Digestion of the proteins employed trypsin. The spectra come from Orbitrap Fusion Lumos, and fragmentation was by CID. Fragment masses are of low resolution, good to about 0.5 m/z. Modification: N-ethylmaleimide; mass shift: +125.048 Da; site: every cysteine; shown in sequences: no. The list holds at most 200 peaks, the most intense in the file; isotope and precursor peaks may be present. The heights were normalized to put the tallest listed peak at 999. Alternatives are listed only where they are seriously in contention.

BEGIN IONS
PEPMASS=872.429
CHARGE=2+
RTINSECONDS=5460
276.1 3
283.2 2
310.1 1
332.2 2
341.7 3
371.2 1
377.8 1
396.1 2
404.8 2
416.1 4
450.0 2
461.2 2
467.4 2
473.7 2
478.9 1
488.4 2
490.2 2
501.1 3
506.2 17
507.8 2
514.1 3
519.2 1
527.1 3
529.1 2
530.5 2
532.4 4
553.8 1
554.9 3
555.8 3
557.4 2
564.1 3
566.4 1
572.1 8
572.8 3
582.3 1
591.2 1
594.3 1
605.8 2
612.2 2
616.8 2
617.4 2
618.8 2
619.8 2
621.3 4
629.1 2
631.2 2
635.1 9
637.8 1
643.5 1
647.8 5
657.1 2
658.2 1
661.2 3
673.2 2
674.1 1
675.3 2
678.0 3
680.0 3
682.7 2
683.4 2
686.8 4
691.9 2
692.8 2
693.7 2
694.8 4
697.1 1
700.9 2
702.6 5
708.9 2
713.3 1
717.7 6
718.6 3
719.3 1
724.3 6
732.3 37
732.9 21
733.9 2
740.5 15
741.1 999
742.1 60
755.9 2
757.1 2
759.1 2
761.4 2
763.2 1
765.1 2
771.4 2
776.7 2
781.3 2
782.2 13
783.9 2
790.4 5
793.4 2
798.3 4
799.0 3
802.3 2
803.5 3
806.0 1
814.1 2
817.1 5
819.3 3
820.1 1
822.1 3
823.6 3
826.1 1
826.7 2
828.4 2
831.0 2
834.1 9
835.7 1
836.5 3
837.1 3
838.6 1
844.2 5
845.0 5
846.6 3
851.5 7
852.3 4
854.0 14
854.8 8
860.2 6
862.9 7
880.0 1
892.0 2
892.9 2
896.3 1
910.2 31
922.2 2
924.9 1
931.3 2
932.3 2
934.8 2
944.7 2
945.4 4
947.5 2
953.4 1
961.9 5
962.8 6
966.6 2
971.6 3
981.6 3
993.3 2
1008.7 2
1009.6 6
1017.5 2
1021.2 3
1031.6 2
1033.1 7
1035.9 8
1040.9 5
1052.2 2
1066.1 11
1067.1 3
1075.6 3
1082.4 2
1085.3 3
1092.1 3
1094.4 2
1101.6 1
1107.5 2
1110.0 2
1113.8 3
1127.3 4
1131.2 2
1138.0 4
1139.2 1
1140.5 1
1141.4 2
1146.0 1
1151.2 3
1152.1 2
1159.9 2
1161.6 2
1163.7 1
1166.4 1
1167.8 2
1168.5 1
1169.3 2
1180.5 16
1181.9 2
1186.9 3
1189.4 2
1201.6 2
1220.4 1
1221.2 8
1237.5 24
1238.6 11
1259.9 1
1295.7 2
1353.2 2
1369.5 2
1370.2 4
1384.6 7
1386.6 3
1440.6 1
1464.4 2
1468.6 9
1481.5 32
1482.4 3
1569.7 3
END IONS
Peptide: YVPFGNGVQFEMVTR 0.99
PTMs: none
Chemical formula: C80H118N20O22S
Monoisotopic mass: 1742.8450 Da
Matched intensity: 63%
Bonds covered: 3 of 14
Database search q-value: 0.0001
Measured neutral mass: 1742.843 Da
Stretches of unproven order: Y1-V2, P3-F4, G5-V8, Q9-R15
Annotation: 732.3 is y13-H2O++, 741.1 is y13++, 910.2 is y7, 1237.5 is y11, 1238.6 is y11 isotope, 1481.5 is y13, 1482.4 is y13 isotope